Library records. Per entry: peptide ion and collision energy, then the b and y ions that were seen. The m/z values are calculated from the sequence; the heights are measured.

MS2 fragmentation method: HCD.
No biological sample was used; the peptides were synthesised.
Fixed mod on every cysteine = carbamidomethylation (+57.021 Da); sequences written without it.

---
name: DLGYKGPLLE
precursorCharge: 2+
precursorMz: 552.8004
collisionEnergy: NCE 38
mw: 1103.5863
mz: [148.060, 229.118, 261.145, 286.140, 366.190, 449.203, 471.281, 528.303, 577.298, 634.320, 656.398, 731.372, 819.461, 844.456, 876.483]
intensity: [100, 38, 46, 33, 3, 8, 13, 10, 5, 23, 18, 5, 5, 18, 21]
ion: ["y1", "b2", "y2", "b3", "b7++", "b4", "y4", "y5", "b5", "b6", "y6", "b7", "y7", "b8", "y8"]

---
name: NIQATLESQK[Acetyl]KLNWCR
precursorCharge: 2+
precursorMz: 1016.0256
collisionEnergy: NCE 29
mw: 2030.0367
mz: [175.119, 228.134, 335.150, 356.193, 427.230, 521.229, 528.278, 631.327, 635.272, 641.362, 748.356, 752.390, 770.404, 802.914, 838.433, 876.451, 902.462, 959.004, 1046.556, 1155.600, 1174.615, 1261.647, 1390.690, 1396.779, 1503.774, 1510.822, 1604.821, 1675.858, 1803.917]
intensity: [27, 64, 38, 86, 50, 47, 31, 12, 99, 13, 75, 11, 14, 28, 30, 64, 86, 19, 42, 6, 33, 100, 87, 17, 51, 12, 50, 40, 6]
ion: ["y1", "b2", "y2", "b3", "b4", "y3", "b5", "y9++", "y4", "b6", "y5", "y11++", "b7", "y12++", "y13++", "y6", "y14++", "y15++", "y7", "b10", "y8", "y9", "y10", "b12", "y11", "b13", "y12", "y13", "y14"]

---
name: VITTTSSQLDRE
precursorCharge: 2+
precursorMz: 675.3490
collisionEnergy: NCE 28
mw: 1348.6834
mz: [213.160, 304.162, 314.207, 415.255, 419.188, 468.225, 516.303, 518.749, 532.273, 569.273, 625.815, 660.331, 747.363, 834.395, 935.443, 1036.491, 1137.538]
intensity: [100, 16, 24, 2, 10, 4, 1, 2, 9, 8, 2, 6, 13, 24, 23, 21, 55]
ion: ["b2", "y2", "b3", "b4", "y3", "y8++", "b5", "y9++", "y4", "y10++", "y11++", "y5", "y6", "y7", "y8", "y9", "y10"]

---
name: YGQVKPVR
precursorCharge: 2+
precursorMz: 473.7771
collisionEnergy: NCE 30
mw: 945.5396
mz: [175.119, 221.092, 274.187, 299.705, 349.151, 363.735, 371.240, 392.245, 448.219, 499.335, 598.404, 726.462, 772.435, 783.484]
intensity: [23, 14, 3, 3, 59, 11, 74, 100, 12, 74, 78, 16, 4, 24]
ion: ["y1", "b2", "y2", "y5++", "b3", "y6++", "y3", "y7++", "b4", "y4", "y5", "y6", "b7", "y7"]

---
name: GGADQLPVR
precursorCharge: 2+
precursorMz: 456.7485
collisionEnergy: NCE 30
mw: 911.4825
mz: [115.050, 175.119, 186.087, 274.187, 301.114, 371.240, 429.173, 484.324, 542.257, 612.383, 727.410, 798.447]
intensity: [7, 15, 17, 3, 13, 100, 4, 48, 3, 38, 40, 6]
ion: ["b2", "y1", "b3", "y2", "b4", "y3", "b5", "y4", "b6", "y5", "y6", "y7"]

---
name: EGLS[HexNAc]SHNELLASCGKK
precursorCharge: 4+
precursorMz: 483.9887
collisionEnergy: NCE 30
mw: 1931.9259
mz: [147.113, 187.071, 275.208, 290.150, 300.155, 325.668, 332.229, 382.210, 492.260, 560.295, 579.292, 628.824, 650.329, 672.340, 677.299, 763.413, 876.497, 1119.583]
intensity: [10, 6, 2, 8, 1, 12, 7, 13, 11, 2, 53, 10, 100, 11, 8, 55, 6, 6]
ion: ["y1", "b2", "y2", "y5++", "b3", "y6++", "y3", "y7++", "y4", "y10++", "y5", "y11++", "y6", "y12++", "b5", "y7", "y8", "y10"]

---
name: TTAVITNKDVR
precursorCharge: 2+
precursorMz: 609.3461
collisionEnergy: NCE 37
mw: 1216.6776
mz: [175.119, 203.103, 274.140, 274.187, 316.180, 366.704, 373.208, 389.214, 423.246, 472.780, 508.298, 517.309, 631.352, 732.400, 845.484, 944.552, 1015.589, 1116.637]
intensity: [12, 16, 26, 100, 1, 5, 13, 5, 7, 3, 5, 6, 14, 69, 76, 33, 39, 2]
ion: ["y1", "b2", "b3", "y2", "y5++", "y6++", "b4", "y3", "y7++", "y8++", "y9++", "y4", "y5", "y6", "y7", "y8", "y9", "y10"]

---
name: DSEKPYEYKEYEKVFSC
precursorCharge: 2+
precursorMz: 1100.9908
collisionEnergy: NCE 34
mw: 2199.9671
mz: [179.048, 203.066, 266.081, 332.109, 413.149, 460.204, 512.217, 557.257, 635.285, 640.312, 716.817, 769.355, 781.338, 845.386, 849.362, 871.393, 894.920, 932.418, 935.440, 968.454, 999.961, 1011.970, 1012.426, 1043.477, 1061.461, 1140.521, 1189.556, 1269.563, 1352.619, 1432.627, 1481.662, 1561.669, 1644.725, 1689.764, 1741.778, 1788.833]
intensity: [91, 32, 100, 20, 37, 12, 6, 21, 6, 42, 4, 14, 7, 28, 20, 23, 44, 20, 17, 23, 3, 10, 18, 12, 12, 13, 15, 13, 20, 13, 10, 18, 7, 8, 62, 9]
ion: ["y1", "b2", "y2", "b3", "y3", "b4", "y4", "b5", "b10++", "y5", "b11++", "y6", "b12++", "b13++", "b7", "y13++", "b14++", "y7", "y14++", "b15++", "y15++", "b16++", "b8", "y16++", "y8", "b9", "y9", "b10", "y10", "b11", "y11", "b12", "y12", "b13", "y13", "b14"]